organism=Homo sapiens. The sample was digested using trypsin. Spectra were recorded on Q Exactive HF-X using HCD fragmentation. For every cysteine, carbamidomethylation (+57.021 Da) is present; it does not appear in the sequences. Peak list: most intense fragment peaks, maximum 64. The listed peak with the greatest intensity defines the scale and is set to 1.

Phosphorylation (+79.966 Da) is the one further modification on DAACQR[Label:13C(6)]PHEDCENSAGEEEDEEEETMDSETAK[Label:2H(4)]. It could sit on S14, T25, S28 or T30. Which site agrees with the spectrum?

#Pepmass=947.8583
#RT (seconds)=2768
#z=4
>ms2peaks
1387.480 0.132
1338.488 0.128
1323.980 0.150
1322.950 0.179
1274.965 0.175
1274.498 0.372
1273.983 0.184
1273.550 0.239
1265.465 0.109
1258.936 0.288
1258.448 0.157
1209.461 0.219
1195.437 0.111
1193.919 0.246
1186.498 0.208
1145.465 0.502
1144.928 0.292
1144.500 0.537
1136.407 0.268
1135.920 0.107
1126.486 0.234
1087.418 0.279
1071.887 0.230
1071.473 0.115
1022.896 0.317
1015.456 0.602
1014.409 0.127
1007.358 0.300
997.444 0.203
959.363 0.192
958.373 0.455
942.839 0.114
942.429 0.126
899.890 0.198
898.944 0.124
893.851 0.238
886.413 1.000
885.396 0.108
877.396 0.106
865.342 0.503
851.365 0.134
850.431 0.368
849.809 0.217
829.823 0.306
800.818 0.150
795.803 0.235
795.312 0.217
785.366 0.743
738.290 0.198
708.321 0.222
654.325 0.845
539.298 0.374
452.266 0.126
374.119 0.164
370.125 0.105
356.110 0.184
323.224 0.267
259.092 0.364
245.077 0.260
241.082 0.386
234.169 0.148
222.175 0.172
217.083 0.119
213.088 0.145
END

So it is S14: DAACQR[Label:13C(6)]PHEDCENS[Phospho]AGEEEDEEEETMDSETAK[Label:2H(4)]. Placement on S14 fits y8 at 886.413, y9 at 1015.456 and y10 at 1144.500; placement on T25 does not. Putting the modification on S14 matches y6 at 654.325, y7 at 785.366 and y8 at 886.413; putting it on S28 does not. The signal assigned to y6 at 654.325, y7 at 785.366 and y8 at 886.413 is compatible with S14 and not with T30.

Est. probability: 99%
Fragment assignments:
217.083: internal-SE
222.175: y2
241.082: internal-EE-H2O
245.077: internal-ED
259.092: internal-EE
323.224: y3
356.110: internal-EED-H2O
374.119: internal-EED
452.266: y4
539.298: y5
654.325: y6
708.321: b6
738.290: b12++
785.366: y7
795.312: b13++
829.823: b14-H3PO4++
865.342: b15-H3PO4++
886.413: y8
893.851: b16-H3PO4++
942.429: b8
942.839: b16++
958.373: b17-H3PO4++
997.444: y9-H2O
1007.358: b17++
1015.456: y9
1022.896: b18-H3PO4++
1071.473: b9
1071.887: b18++
1087.418: b19-H3PO4++
1126.486: y10-H2O
1136.407: b19++
1144.500: y10
1144.928: b20-H3PO4++
1186.498: b10
1193.919: b20++
1209.461: b21-H3PO4++
1258.448: b21++
1273.550: y11
1273.983: b22-H3PO4++
1322.950: b22++
1338.488: b23-H3PO4++
1387.480: b23++